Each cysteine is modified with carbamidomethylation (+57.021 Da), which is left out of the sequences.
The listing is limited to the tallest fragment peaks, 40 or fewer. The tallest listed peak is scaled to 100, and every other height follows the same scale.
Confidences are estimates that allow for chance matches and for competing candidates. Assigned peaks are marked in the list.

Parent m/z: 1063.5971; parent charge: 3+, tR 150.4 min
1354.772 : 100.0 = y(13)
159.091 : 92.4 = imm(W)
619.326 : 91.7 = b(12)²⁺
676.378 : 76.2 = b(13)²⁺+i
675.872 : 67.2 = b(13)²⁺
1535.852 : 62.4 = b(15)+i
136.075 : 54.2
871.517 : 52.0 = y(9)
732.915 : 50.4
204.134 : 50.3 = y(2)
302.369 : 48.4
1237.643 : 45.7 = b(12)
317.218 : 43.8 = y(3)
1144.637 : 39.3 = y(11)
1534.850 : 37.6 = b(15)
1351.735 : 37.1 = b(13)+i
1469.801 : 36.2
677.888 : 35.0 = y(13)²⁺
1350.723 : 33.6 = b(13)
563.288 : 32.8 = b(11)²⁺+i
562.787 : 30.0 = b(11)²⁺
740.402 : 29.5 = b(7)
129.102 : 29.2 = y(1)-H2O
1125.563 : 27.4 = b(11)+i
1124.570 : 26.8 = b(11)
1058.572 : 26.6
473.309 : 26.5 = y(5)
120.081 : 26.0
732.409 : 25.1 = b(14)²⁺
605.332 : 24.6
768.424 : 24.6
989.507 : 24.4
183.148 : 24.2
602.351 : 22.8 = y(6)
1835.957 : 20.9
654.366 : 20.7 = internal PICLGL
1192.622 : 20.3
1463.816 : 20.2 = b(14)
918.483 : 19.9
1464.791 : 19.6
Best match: DGGLQLRPATDLLLAWNPICLGLVEGVIGK
Probability correct: 0.90
Runners-up: n/a
Mods: only the fixed ones; Molecular formula: C144H238N38O41S; Monoisotopic mass: 3187.7427 Da; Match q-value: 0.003; Observed mass: 3187.769 Da

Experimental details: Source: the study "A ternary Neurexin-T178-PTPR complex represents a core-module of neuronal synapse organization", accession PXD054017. The study covers Mus musculus and Rattus norvegicus. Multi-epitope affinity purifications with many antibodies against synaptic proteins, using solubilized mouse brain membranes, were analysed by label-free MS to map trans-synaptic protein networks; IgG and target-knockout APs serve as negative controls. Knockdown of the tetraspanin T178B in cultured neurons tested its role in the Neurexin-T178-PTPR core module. Recorded for this sample: material: brain membrane fraction; treatment: none (input membranes); method: Q Exactive HF-X, HCD top25. The sample was digested using trypsin. Fragmentation type: HCD.